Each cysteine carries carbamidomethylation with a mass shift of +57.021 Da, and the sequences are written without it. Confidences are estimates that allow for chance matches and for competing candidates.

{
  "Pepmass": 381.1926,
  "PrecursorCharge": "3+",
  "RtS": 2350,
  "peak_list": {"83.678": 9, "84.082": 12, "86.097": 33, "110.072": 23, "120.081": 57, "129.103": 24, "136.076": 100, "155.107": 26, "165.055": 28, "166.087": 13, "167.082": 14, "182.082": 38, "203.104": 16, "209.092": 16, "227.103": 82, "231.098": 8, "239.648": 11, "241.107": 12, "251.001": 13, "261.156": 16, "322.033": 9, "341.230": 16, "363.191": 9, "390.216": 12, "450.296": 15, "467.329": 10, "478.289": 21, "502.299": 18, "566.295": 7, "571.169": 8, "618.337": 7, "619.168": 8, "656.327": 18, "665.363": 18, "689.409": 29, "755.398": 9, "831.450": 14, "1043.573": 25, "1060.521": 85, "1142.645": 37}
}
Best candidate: RKGEFVNEY
Assignment confidence: fairly confident
Molecular formula: C51H76N14O16
Cleavages seen: 3 of 8
Protein match: Histone-lysine N-methyltransferase NSD2 (NSD2, O96028)
Protein positions: 1084-1092
Protein's organism: Homo sapiens
Fragment ions: 84.082 Imm-K-NH3, 120.081 Imm-F, 136.076 Imm-Y, 182.082 y1, 618.337 b5, 831.450 b7
Further peaks fit a co-eluting peptide: RLAHYIDRV/3 at m/z 381.55, with 341.230 b3, 478.289 b4, 502.299 y4, 665.363 y5

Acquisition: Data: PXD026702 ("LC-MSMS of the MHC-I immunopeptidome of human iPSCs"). Taxon: Homo sapiens. Was there a digestion step? No, the peptides were measured without protease treatment. Instrument for these spectra: Q Exactive HF.